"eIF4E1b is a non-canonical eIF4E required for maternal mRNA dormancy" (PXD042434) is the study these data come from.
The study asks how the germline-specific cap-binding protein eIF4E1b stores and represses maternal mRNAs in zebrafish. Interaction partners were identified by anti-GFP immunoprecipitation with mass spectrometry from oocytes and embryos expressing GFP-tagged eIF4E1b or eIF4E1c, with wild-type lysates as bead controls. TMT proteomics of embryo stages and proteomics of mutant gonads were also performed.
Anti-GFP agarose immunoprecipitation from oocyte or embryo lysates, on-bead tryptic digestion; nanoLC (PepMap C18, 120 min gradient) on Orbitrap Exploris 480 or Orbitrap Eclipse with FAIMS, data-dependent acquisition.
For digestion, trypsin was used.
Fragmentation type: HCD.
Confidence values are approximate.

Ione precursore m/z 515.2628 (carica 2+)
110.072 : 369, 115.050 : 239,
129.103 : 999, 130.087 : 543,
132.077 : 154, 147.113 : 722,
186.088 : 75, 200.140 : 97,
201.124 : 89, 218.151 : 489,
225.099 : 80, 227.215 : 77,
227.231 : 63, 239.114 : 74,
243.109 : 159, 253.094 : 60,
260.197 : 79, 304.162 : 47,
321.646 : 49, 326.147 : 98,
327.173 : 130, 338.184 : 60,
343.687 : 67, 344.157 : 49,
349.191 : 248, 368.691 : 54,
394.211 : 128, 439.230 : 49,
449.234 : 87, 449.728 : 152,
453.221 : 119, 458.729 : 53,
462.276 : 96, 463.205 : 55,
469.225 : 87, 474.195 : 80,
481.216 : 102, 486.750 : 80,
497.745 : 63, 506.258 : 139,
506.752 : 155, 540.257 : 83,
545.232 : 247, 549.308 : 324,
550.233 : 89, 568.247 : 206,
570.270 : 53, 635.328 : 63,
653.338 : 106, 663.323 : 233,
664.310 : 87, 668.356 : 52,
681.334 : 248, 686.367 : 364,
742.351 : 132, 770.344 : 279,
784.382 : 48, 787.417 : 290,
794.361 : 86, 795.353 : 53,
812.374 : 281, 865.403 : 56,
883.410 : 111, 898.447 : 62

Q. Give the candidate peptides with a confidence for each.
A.
  GGQTHSIMAK (confidence 99%)

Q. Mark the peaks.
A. 110.072 imm H; 115.050 b(2); 129.103 y(1)-H2O; 130.087 y(1)-NH3; 147.113 y(1); 186.088 int. GQ; 200.140 y(2)-H2O; 201.124 y(2)-NH3; 218.151 y(2); 225.099 b(3)-H2O; 239.114 int. TH; 243.109 b(3); 326.147 b(4)-H2O; 338.184 int. HSI; 343.687 y(6)++; 344.157 b(4); 349.191 y(3); 394.211 y(7)++; 439.230 int. THSI; 449.234 y(8)-H2O++; 449.728 y(8)-NH3++; 453.221 a(5); 462.276 y(4); 463.205 b(5)-H2O; 469.225 int. HSIM; 481.216 b(5); 486.750 y(9)++; 506.258 prec-H2O++; 506.752 prec-NH3++; 540.257 a(6); 549.308 y(5); 550.233 b(6)-H2O; 568.247 b(6); 653.338 a(7); 663.323 b(7)-H2O; 664.310 b(7)-NH3; 668.356 y(6)-H2O; 681.334 b(7); 686.367 y(6); 784.382 a(8); 787.417 y(7); 794.361 b(8)-H2O; 795.353 b(8)-NH3; 812.374 b(8); 865.403 b(9)-H2O; 883.410 b(9); 898.447 y(8)-NH3

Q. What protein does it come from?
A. Uncharacterized protein (LOC108179134, A0AC58IMU3), residues 43 to 52; it is shared, with other genes numbering 1.

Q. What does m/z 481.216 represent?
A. m/z 481.216 is labelled b(5), which refers to the first 5 residues (GGQTH), charge 1+.

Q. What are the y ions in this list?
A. y1, y2, y3, y4, y5, y6, y7 and y9.

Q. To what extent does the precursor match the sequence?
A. Using the theoretical m/z of 515.2609, one obtains an error of +3.6 ppm.